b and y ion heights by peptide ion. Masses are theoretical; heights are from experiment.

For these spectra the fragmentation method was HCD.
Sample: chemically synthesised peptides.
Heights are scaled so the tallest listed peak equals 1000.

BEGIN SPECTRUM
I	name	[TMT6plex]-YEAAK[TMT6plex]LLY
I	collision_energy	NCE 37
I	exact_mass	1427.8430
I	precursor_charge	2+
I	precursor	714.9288
M/Z;height;assignment
567.850;1000;b6++
511.308;790;b5++
624.392;620;b7++
522.276;520;b2
664.350;470;b4
593.313;420;b3
393.234;320;b1
1036.624;280;y7
907.581;250;y6
765.507;210;y4
836.544;210;y5
182.081;40;y1
END SPECTRUM

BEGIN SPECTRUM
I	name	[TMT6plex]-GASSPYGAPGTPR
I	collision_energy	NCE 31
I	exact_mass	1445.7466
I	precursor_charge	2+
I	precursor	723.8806
M/Z;height;assignment
920.468;1000;b8
915.468;590;y9
532.293;510;b4
527.294;330;y5
358.229;250;b2
445.261;250;b3
849.430;250;b7
1175.589;250;b11
1089.532;240;y11
272.172;210;y2
1002.500;190;y10
792.409;150;b6
175.119;140;y1
287.192;130;b1
1160.569;130;y12
655.352;120;y7
1074.542;80;b10
1272.642;70;b12
598.331;40;y6
818.416;40;y8
373.219;30;y3
458.238;20;y9++
END SPECTRUM

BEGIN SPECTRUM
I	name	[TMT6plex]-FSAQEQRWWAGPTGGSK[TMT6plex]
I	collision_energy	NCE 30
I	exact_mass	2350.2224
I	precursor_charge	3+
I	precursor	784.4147
M/Z;height;assignment
780.418;1000;y12++
775.451;640;y6
832.473;550;y7
988.003;530;y16++
792.409;510;b5
903.510;440;y8
376.276;400;y1
760.386;330;b10++
538.788;290;b7++
377.239;220;b1
577.351;220;y4
724.867;220;b9++
788.897;200;b11++
944.968;180;b15++
1275.668;180;y10
388.229;170;y6++
944.487;170;y15++
535.308;140;b3
663.366;140;b4
908.968;140;y14++
464.271;130;b2
416.740;120;y7++
678.398;120;y5
716.388;120;y11++
1076.569;110;b7
520.329;100;y3
631.828;100;b8++
887.947;100;b13++
463.308;90;y2
920.468;90;b6
452.258;50;y8++
545.298;40;y9++
END SPECTRUM

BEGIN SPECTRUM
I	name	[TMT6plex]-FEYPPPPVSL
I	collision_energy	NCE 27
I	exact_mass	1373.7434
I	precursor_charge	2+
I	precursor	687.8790
M/Z;height;assignment
669.345;1000;b3
766.397;338;b4
219.134;309;y2
512.308;235;y5
706.413;162;y7
863.450;132;b5
1156.624;132;b8
609.361;118;y6
506.281;103;b2
415.255;59;y4
132.102;29;y1
377.239;29;b1
960.503;15;b6
END SPECTRUM

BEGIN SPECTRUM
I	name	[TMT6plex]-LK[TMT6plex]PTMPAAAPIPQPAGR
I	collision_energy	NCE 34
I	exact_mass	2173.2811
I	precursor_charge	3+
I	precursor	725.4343
M/Z;height;assignment
670.412;1000;b9++
634.894;970;b8++
835.478;930;y8
515.330;750;b5++
599.375;620;b7++
625.342;590;y6
1145.643;400;y12
449.810;240;b4++
313.174;190;y6++
906.516;190;y9
977.553;170;y10
1029.653;160;b5
400.230;150;y4
350.760;140;b2++
775.481;140;b11++
700.512;100;b2
1048.590;100;y11
916.524;90;y16++
1474.783;90;y15
175.119;80;y1
1339.817;80;b9
563.857;70;b6++
738.426;60;y7
343.254;50;b1
1268.780;50;b8
418.243;40;y8++
898.613;40;b4
573.325;30;y12++
718.939;30;b10++
END SPECTRUM